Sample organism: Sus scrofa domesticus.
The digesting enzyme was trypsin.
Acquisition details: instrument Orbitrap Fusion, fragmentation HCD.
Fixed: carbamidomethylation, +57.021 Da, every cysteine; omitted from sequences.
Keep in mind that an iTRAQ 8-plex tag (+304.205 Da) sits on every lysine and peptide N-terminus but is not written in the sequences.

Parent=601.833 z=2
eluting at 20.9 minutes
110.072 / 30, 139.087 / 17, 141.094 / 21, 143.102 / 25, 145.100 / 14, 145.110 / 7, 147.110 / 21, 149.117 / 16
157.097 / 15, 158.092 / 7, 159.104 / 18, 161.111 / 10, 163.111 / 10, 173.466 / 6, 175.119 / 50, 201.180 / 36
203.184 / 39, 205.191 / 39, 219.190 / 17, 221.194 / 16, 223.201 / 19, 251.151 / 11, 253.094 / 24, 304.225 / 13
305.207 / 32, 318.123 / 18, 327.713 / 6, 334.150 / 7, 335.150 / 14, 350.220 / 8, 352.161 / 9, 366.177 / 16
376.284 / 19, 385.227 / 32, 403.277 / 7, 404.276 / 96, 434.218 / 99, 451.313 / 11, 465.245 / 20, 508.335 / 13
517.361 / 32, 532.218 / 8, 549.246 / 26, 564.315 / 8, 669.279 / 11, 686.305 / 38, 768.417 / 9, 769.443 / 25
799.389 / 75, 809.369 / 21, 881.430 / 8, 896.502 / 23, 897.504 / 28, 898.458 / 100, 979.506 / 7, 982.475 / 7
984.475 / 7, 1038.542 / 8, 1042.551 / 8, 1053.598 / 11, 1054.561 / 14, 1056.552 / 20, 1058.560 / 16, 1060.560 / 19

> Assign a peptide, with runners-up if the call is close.
- VIHDVCR (99%)

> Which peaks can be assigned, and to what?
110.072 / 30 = immonium H, 139.087 / 17 = ?, 141.094 / 21 = ?, 143.102 / 25 = ?, 145.100 / 14 = ?, 145.110 / 7 = ?, 147.110 / 21 = ?, 149.117 / 16 = ?
157.097 / 15 = ?, 158.092 / 7 = y1-NH3, 159.104 / 18 = ?, 161.111 / 10 = ?, 163.111 / 10 = ?, 173.466 / 6 = ?, 175.119 / 50 = y1, 201.180 / 36 = ?
203.184 / 39 = ?, 205.191 / 39 = ?, 219.190 / 17 = ?, 221.194 / 16 = ?, 223.201 / 19 = ?, 251.151 / 11 = internal IH, 253.094 / 24 = internal HD, 304.225 / 13 = ?
305.207 / 32 = ?, 318.123 / 18 = y2-NH3, 327.713 / 6 = ?, 334.150 / 7 = ?, 335.150 / 14 = y2, 350.220 / 8 = ?, 352.161 / 9 = internal HDV, 366.177 / 16 = internal IHD
376.284 / 19 = a1, 385.227 / 32 = b4^2, 403.277 / 7 = ?, 404.276 / 96 = b1, 434.218 / 99 = y3, 451.313 / 11 = ?, 465.245 / 20 = internal IHDV, 508.335 / 13 = ?
517.361 / 32 = b2, 532.218 / 8 = y4-NH3, 549.246 / 26 = y4, 564.315 / 8 = ?, 669.279 / 11 = y5-NH3, 686.305 / 38 = y5, 768.417 / 9 = ?, 769.443 / 25 = ?
799.389 / 75 = y6, 809.369 / 21 = ?, 881.430 / 8 = ?, 896.502 / 23 = ?, 897.504 / 28 = ?, 898.458 / 100 = ?, 979.506 / 7 = ?, 982.475 / 7 = ?
984.475 / 7 = ?, 1038.542 / 8 = ?, 1042.551 / 8 = ?, 1053.598 / 11 = ?, 1054.561 / 14 = ?, 1056.552 / 20 = ?, 1058.560 / 16 = ?, 1060.560 / 19 = ?

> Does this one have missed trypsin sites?
No, none.

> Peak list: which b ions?
b1, b2 and b4.

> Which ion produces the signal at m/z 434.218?
The ion y3 gives the peak at m/z 434.218; it corresponds to the last 3 residues (VCR), charge 1+.